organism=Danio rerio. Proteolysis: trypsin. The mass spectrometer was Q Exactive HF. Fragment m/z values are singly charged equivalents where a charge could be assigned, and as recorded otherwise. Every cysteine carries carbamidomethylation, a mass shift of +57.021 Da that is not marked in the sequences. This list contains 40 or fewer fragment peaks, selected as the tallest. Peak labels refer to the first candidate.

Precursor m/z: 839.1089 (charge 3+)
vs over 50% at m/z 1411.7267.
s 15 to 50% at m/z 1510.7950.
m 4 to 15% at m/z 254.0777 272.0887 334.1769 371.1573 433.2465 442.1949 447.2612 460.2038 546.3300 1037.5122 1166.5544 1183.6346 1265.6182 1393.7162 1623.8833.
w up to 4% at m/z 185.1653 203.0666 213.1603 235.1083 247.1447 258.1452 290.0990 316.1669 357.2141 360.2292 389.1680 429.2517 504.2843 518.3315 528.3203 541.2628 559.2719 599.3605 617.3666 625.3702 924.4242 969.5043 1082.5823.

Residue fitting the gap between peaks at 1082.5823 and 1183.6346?
Gap: 101.0523 | Match: threonine (T) | Residue mass: 101.0477

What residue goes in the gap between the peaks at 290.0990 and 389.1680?
Observed difference: 99.0690. Matching residue: valine (V). Residue mass: 99.0684.

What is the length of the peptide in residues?
It has 23 residues.

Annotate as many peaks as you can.
625.3702 is y5, 969.5043 is y8 +ESQ, 1082.5823 is y9 +L, 1183.6346 is y10 +T, 1411.7267 is y12 +PM, 1510.7950 is y13 +V, 1623.8833 is y14 +I, 203.0666 is b2 +DS, 290.0990 is b3 +S, 389.1680 is b4 +V, 460.2038 is b5 +A, 559.2719 is b6 +V, 357.2141 is y3-H2O, 1393.7162 is y12-H2O, 272.0887 is b3-H2O, 371.1573 is b4-H2O, 442.1949 is b5-H2O, 541.2628 is b6-H2O, 185.1653 is internal VI-CO, 213.1603 is internal VI, 235.1083 is internal SF, 247.1447 is internal FV, 258.1452 is internal SVA, 316.1669 is internal VSF-H2O, 334.1769 is internal VSF, 360.2292 is internal FVI, 433.2465 is internal VSFV, 447.2612 is internal SFVI

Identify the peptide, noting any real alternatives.
DSSVAVSFVIVPMTLESQHIEVK
Posterior probability: 99%